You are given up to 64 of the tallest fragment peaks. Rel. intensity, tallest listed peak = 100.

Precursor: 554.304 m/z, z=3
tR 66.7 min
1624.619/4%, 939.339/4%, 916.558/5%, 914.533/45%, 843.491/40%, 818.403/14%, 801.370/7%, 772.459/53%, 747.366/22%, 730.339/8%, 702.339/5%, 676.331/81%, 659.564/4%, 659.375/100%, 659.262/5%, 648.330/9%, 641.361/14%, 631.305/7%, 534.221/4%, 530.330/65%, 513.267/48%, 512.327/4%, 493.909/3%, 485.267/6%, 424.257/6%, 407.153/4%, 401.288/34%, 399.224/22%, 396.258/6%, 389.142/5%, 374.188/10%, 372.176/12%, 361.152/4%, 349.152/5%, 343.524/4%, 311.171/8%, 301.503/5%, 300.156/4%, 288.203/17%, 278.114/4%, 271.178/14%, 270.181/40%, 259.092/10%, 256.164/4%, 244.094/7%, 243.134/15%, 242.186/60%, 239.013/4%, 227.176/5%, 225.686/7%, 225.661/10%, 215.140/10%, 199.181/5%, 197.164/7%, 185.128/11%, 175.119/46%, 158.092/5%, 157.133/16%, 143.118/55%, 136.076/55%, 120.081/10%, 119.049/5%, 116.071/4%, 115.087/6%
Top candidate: [+57.0215]-LVENYAAALEEILR (fair)
Measured neutral mass: 1659.890 Da
Peak identities:
1624.619/4% unknown, 939.339/4% unknown, 916.558/5% unknown, 914.533/45% y8, 843.491/40% y7, 818.403/14% b7, 801.370/7% b7-NH3, 772.459/53% y6, 747.366/22% b6, 730.339/8% b6-NH3, 702.339/5% unknown, 676.331/81% b5, 659.564/4% unknown, 659.375/100% y5, 659.262/5% unknown, 648.330/9% unknown, 641.361/14% y5-H2O, 631.305/7% unknown, 534.221/4% unknown, 530.330/65% y4, 513.267/48% b4, 512.327/4% unknown, 493.909/3% unknown, 485.267/6% unknown, 424.257/6% unknown, 407.153/4% internal-ENY, 401.288/34% y3, 399.224/22% b3, 396.258/6% unknown, 389.142/5% internal-ENY-H2O, 374.188/10% unknown, 372.176/12% internal-LEE, 361.152/4% unknown, 349.152/5% internal-NYA, 343.524/4% unknown, 311.171/8% unknown, 301.503/5% unknown, 300.156/4% unknown, 288.203/17% y2, 278.114/4% internal-NY, 271.178/14% y2-NH3, 270.181/40% b2, 259.092/10% internal-EE, 256.164/4% internal-AAL, 244.094/7% internal-EN, 243.134/15% internal-LE, 242.186/60% a2, 239.013/4% unknown, 227.176/5% internal-IL, 225.686/7% unknown, 225.661/10% unknown, 215.140/10% internal-LE-CO, 199.181/5% internal-IL-CO, 197.164/7% unknown, 185.128/11% internal-AL, 175.119/46% y1, 158.092/5% y1-NH3, 157.133/16% internal-AL-CO, 143.118/55% a1, 136.076/55% immonium Y, 120.081/10% unknown, 119.049/5% unknown, 116.071/4% unknown, 115.087/6% unknown

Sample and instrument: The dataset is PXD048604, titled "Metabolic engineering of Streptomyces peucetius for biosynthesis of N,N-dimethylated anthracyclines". The specimen is from Streptomyces peucetius subsp. caesius. For digestion, trypsin was used. Fragmentation: HCD; instrument: Q Exactive HF.